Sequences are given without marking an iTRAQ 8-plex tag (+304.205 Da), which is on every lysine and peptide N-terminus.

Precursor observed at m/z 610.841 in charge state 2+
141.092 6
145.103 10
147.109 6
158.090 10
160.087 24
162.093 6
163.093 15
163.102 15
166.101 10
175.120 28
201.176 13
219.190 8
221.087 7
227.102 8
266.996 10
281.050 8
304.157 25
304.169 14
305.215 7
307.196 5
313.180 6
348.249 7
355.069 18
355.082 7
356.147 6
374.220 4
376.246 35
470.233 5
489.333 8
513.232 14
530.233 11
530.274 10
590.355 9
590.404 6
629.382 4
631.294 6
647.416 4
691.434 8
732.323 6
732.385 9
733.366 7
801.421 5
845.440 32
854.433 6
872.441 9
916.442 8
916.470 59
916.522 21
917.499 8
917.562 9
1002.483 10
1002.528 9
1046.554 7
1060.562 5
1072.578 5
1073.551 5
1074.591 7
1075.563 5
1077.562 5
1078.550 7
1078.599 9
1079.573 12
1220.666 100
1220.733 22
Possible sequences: {"ALTTPEER": "99%"}
Intensity explained: 35%
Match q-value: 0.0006
Source protein: Glutaconyl-CoA decarboxylase subunit beta (TEU_04770, A0A097QT92)
Protein positions: 191-198
Protein's organism: Thermococcus eurythermalis
Precursor neutral mass: 1219.667 Da
Residues whose order the peaks leave open: P5-E6
What each peak is:
- 175.120: y1
- 304.157: y2
- 631.294: y5
- 845.440: y7
- 376.246: b1
- 489.333: b2
- 691.434: b4
- 1046.554: b7
- 158.090: y1-NH3
- 513.232: y4-NH3
- 348.249: a1
- 1220.666: prec

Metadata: In terms of species, the sample is from Thermococcus eurythermalis. Quantitative proteomics of the hyperthermophilic, piezophilic archaeon Thermococcus eurythermalis A501 under extreme stresses, here high hydrostatic pressure. Cells grown at 40 MPa (at 85°C and 95°C) were compared with the optimal condition (85°C, pH 7, 2.3% NaCl, 10 MPa), using quadruplicate cultures and 8-plex iTRAQ labelling. Experimental condition: strain: A501; material: cells; medium: Thermococcales rich medium; genome: CP008887-CP008888. enzyme=trypsin. Mass spectrometer used: TripleTOF 5600.